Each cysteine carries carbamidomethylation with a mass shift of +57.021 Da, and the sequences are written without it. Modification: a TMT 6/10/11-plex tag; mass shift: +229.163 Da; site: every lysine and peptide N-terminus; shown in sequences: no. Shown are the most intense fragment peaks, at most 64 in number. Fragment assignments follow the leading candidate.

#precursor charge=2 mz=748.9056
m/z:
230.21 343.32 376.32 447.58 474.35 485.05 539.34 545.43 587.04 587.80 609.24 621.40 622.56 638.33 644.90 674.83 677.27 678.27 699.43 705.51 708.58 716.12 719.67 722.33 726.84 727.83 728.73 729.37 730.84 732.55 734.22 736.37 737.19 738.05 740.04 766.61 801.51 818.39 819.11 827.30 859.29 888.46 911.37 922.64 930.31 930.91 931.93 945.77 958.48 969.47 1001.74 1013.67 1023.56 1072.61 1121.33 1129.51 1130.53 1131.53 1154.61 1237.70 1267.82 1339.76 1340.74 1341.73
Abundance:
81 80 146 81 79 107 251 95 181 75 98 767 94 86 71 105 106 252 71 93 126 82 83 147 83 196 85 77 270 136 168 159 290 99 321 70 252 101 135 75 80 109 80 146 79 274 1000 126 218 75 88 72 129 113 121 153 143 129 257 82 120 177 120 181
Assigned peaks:
  343.32 b1
  474.35 b2
  609.24 y5
  705.51 y6-18
  740.04 p-18(2+)
  888.46 b6
  922.64 y8
  1001.74 b7
  1023.56 y9
  1072.61 b8
  1154.61 y10
Proposed peptide: LMTAQNLASYR
Estimated probability: 0.90
Elemental formula: C62[13C]4H110N17[15N]O19S
Calculated mass: 1495.8020 Da
Intensity explained: 15%
Bonds covered: 6 of 10
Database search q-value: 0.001
Organism: Mus musculus

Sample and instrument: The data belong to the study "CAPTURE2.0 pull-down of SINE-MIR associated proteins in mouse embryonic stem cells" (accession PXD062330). Sample origin: Mus musculus. Conditions of this sample: strain: embryonic stem cells; material: cells; extract: CAPTURE2.0 biotin pull-down (biotinylated dCas9 with MIR-targeting sgRNAs). The digest was prepared with trypsin. Note that the data were acquired on Orbitrap Eclipse with CID fragmentation. The fragment scans are low resolution (about ±0.5 m/z).